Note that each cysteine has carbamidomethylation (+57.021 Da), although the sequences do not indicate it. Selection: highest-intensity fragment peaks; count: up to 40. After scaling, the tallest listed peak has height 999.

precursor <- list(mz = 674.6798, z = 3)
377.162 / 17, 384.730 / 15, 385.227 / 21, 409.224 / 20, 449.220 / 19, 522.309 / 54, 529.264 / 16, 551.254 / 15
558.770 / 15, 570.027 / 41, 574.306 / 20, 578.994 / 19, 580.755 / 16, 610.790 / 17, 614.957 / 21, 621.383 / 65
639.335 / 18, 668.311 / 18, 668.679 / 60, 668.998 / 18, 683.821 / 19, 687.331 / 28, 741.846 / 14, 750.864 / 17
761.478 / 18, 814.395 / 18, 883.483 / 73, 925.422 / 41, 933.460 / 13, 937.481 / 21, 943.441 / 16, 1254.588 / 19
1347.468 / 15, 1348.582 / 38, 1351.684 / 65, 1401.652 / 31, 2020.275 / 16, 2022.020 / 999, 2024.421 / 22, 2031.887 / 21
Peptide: MERPYTFK(hib)DFVLHPR, 0.40
Neutral mass: 2021.018 Da
Assignments: y(3) (409.22), y(4) (522.31), y(5) (621.38), y(6)²⁺ (384.73), y(7) (883.48), b(7) (925.42), b(9) (1254.59), b(10) (1401.65), b(11)²⁺ (750.86), y(14)-NH3²⁺ (937.48), parent-H2O³⁺ (668.68), parent-NH3³⁺ (669.00), parent (2022.02)

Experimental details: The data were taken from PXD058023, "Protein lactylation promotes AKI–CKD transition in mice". organism=Mus musculus. Conditions of this sample: material: kidney. Digestion protease: trypsin. Tandem mass spectra were obtained on timsTOF Pro. Where isotope peaks gave a fragment's charge, it was converted to its singly charged m/z.